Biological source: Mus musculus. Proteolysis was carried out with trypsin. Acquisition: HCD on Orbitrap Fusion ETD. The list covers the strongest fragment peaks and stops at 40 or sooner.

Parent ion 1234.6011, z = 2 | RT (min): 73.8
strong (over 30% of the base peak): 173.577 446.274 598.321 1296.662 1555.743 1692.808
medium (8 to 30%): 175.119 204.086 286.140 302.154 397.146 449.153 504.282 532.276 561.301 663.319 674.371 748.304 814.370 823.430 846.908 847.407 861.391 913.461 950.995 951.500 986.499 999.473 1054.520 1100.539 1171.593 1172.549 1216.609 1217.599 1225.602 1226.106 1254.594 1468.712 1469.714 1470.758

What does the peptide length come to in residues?
A total of 22 residues.

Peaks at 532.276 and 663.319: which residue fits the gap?
The gap amounts to 131.043; the matching residue is methionine (M) at residue mass 131.040.

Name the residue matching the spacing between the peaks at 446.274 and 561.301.
For a gap of 115.027, the match is aspartate (D), with residue mass 115.027.

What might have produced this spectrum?
  FVDGLMIHSGDPVNYYVDTAVR (confidence 99%)

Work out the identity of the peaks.
- y1, 175.119
- int DGL, 286.140
- int GLM, 302.154
- int HSGD, 397.146
- y4, 446.274
- a5, 504.282
- b5, 532.276
- y5, 561.301
- b6, 663.319
- y7, 823.430
- y15(2+), 846.908
- y15(2+) iso1, 847.407
- b8, 913.461
- y8, 986.499
- y9, 1100.539
- b11, 1172.549
- p-H2O(2+), 1225.602
- p-H2O(2+) iso1, 1226.106
- y11, 1296.662
- y13, 1468.712
- y13 iso1, 1469.714
- y14, 1555.743
- y15, 1692.808

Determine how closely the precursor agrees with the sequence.
Calc. m/z 1234.5994, error +1.4 ppm.

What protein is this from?
Small ribosomal subunit protein uS3 (Rps3, P62908), residues 152 to 173.

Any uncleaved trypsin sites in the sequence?
No missed cleavages.